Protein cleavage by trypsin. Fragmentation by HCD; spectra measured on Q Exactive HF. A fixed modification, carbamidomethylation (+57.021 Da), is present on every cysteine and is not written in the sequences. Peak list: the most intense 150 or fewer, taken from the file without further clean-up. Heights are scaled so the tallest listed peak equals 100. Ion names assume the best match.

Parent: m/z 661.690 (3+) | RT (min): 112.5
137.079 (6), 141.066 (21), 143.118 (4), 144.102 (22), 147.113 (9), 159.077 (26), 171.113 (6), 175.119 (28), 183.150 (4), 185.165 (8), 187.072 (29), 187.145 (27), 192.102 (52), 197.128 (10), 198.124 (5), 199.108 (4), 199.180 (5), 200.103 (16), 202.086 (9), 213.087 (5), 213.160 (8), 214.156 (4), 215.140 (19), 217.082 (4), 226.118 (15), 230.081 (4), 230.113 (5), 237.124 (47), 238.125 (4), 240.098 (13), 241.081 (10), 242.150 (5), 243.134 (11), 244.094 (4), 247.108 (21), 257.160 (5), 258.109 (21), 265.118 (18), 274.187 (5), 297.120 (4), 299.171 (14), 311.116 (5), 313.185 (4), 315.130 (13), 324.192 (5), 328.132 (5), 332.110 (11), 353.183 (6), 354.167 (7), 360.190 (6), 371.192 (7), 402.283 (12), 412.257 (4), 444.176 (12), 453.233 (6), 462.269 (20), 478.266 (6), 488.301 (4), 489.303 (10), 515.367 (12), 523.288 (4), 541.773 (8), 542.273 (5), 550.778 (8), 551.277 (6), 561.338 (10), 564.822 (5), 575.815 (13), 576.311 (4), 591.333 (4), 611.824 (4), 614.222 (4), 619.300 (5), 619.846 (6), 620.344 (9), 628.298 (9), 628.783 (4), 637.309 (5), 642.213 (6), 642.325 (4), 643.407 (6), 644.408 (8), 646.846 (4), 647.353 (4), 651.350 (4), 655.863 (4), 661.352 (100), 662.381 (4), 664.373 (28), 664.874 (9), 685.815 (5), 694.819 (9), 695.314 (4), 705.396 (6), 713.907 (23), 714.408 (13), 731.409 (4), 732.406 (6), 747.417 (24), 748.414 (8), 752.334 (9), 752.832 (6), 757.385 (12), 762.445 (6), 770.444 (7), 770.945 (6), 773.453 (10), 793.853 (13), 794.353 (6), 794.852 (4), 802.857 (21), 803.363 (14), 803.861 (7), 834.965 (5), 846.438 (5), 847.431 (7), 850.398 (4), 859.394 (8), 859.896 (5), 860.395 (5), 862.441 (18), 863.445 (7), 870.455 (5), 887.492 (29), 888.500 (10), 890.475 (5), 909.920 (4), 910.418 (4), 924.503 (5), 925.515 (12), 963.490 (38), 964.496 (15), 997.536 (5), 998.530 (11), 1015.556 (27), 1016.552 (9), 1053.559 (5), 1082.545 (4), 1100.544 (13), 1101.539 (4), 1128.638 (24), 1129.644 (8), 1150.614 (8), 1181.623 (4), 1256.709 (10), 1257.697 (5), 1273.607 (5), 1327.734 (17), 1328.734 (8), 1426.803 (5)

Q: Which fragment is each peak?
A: 147.113 y1 | 159.077 a2 | 187.072 b2 | 297.120 b3-H2O | 299.171 VAQ internal | 313.185 AQL internal | 315.130 b3 | 353.183 QEI-H2O internal | 371.192 QEI internal | 402.283 y3 | 412.257 IVAQ internal | 444.176 b4 | 515.367 y4 | 564.822 y9 2+ | 619.846 y10-H2O 2+ | 620.344 y10-NH3 2+ | 644.408 y5 | 655.863 y11-NH3 2+ | 664.373 y11 2+ | 664.874 y11 2+ isotope | 705.396 y12-NH3 2+ | 713.907 y12 2+ | 714.408 y12 2+ isotope | 770.444 y13 2+ | 770.945 y13 2+ isotope | 773.453 y6 | 834.965 y14 2+ | 887.492 y7 | 888.500 y7 isotope | 997.536 y8-H2O | 998.530 y8-NH3 | 1015.556 y8 | 1016.552 y8 isotope | 1128.638 y9 | 1129.644 y9 isotope | 1256.709 y10 | 1327.734 y11 | 1328.734 y11 isotope | 1426.803 y12

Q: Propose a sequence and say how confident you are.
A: GEQEIVAQLQNEEIRVK
Assignment confidence: very strong

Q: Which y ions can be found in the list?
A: y1, y3, y4, y5, y6, y7, y8, y9, y10, y11, y12, y13 and y14.

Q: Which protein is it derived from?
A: Vitellogenin-1 (vit-1, P55155, Caenorhabditis elegans), residues 1369 to 1385 (shared; other genes: 1).

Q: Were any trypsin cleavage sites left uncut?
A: 1, C-terminal to R15.